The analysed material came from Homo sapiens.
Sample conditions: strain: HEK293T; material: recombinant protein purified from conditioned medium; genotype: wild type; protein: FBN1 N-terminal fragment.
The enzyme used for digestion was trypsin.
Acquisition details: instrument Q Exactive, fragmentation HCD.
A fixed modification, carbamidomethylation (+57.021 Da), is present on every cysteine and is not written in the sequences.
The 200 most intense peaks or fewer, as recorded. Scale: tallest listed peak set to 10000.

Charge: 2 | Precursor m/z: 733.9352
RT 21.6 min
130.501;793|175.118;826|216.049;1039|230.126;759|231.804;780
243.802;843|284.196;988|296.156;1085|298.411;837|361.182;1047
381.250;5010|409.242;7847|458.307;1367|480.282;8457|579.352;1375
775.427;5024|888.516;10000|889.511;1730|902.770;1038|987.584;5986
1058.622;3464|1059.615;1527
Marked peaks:
y1 +R: 175.118
y4 +LAV: 458.307
y7 +STE: 775.427
y8 +L: 888.516
y9 +V: 987.584
y10 +A: 1058.622
b3 +[-17.0265]-QIA: 296.156
b4 +L: 409.242
b5 +A: 480.282
b6 +V: 579.352
a4: 381.250
LAV internal: 284.196
y8 M+1: 889.511
Sequences that fit:
  [-17.0265]-QIALAVLSTELAVR | high
Mods: cyclisation to pyroglutamate on the N-terminus
Molecular formula: C66H115N17O20
Calculated monoisotopic mass: 1465.8504 Da
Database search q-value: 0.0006
Protein match: Multifunctional protein CAD (CAD, P27708)
Residues: 875-888
Organism: Homo sapiens
Measured neutral mass: 1465.856 Da
Stretches of unproven order: Q1-A3, S8-E10, L11-V13